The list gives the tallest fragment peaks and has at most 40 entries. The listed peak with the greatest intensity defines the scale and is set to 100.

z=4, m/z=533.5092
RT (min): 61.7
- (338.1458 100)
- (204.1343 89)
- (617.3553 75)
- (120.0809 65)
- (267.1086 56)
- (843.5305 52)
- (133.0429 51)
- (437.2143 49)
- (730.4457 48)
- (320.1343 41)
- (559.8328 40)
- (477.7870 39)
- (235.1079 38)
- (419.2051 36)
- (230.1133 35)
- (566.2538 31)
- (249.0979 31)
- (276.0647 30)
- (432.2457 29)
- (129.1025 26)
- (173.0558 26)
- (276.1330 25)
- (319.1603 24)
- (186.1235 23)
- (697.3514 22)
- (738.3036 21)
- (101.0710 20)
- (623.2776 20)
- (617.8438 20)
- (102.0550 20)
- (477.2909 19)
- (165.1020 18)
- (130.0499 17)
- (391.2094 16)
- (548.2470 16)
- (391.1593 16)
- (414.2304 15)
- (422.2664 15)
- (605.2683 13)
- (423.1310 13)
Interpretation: EHAVEGDC[+57.0215]DFQLLK[+57.0215]LDGK, probability 0.75
Measured neutral mass: 2130.008 Da
Ions assigned: {"immonium Q": 101.0710, "a1": 102.0550, "immonium F": 120.0809, "y1-H2O": 129.1025, "immonium C(cam)": 133.0429, "GD internal": 173.0558, "y2-H2O": 186.1235, "y2": 204.1343, "b2-H2O": 249.0979, "b2": 267.1086, "DC[+57.0215] internal": 276.0647, "FQ internal": 276.1330, "y3": 319.1603, "b3-H2O": 320.1343, "b3": 338.1458, "DFQ internal": 391.1593, "y4-H2O": 414.2304, "b4-H2O": 419.2051, "y7++": 422.2664, "C[+57.0215]DF internal": 423.1310, "y4": 432.2457, "b4": 437.2143, "y8-H2O++": 477.2909, "y8-NH3++": 477.7870, "b5-H2O": 548.2470, "y9++": 559.8328, "b5": 566.2538, "b6-H2O": 605.2683, "y5": 617.3553, "b6": 623.2776, "y6": 730.4457, "b7": 738.3036, "y7": 843.5305}

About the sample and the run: The sample derives from Homo sapiens. Hyaluronidase treatment, MARS Hu7 depletion, reduction/alkylation, ethanol precipitation, trypsin digestion, 30 kDa filter and C18 cleanup, iRT spike-in; EASY-nLC 1000 nano C18 125 min gradient on Q Exactive HF-X, DIA and DDA. The sample: material: synovial fluid; clinical group: knee osteoarthritis. The digesting enzyme was trypsin. Instrument: Q Exactive HF-X, HCD.